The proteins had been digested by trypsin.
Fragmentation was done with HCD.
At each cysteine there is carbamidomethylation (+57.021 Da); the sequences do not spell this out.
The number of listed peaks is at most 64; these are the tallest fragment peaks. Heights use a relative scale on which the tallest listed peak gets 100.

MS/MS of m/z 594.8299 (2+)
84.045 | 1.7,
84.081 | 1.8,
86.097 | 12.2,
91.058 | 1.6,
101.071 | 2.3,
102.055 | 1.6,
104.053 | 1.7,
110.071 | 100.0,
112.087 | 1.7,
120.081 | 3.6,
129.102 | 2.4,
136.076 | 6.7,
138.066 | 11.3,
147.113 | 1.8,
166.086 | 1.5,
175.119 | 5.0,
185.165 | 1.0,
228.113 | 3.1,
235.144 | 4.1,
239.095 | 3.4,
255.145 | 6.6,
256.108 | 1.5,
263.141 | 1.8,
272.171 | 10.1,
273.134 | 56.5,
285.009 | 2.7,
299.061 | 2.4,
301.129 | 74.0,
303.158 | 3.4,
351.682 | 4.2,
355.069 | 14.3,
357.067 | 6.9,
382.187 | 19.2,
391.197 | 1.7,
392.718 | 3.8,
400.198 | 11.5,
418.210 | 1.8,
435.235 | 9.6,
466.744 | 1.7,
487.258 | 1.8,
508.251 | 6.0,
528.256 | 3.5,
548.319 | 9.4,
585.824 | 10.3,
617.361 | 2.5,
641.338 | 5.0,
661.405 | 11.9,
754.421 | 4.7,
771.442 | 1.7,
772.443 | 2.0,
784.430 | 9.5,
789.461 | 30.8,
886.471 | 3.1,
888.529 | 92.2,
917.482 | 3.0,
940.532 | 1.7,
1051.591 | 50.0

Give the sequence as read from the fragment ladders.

Precursor m/z 594.8299 at 2+ works out to 1187.645 Da neutral mass.

y ladder as read from the C-terminus, with water plus a proton (19.018) as the base:
y1 175.119: +156.101 = R
y2 272.171: +97.052 = P
y3 435.235: +163.064 = Y
y4 548.319: +113.084 = L/I
y5 661.405: +113.086 = L/I
y6 789.461: +128.056 = Q
y7 888.529: +99.068 = V
y8 1051.591: +163.062 = Y
Intact peptide (MH+) less the final y ion: 137.06 = H

The b-ion series, read from the N-terminus, with a start of 1.007 (one proton):
b2 301.129: +300.122 = a gap consistent with H + Y, or N + W
b3 400.198: +99.069 = V
b4 528.256: +128.058 = Q
b5 641.338: +113.082 = L/I
b6 754.421: +113.083 = L/I
b7 917.482: +163.061 = Y
From the final b ion to the full peptide (MH+, water subtracted): 253.16 = a gap consistent with P + R

The spectrum matches HYVQLLYPR, whose calculated mass is 1187.645 Da. The mass differences alone cannot distinguish L from I.

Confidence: 99%
Peak annotations: 175.119 y1, 272.171 y2, 435.235 y3, 548.319 y4, 661.405 y5, 789.461 y6, 888.529 y7, 1051.591 y8, 301.129 b2, 400.198 b3, 528.256 b4, 641.338 b5, 754.421 b6, 917.482 b7, 255.145 y2-17, 418.210 y3-17, 382.187 b3-18, 273.134 a2, 585.824 precursor-18^2, 235.144 internal YV-28, 263.141 internal YV, 391.197 internal YVQ, 84.045 imm Q-17, 86.097 imm L/I, 101.071 imm Q, 110.071 imm H, 112.087 imm R-17, 136.076 imm Y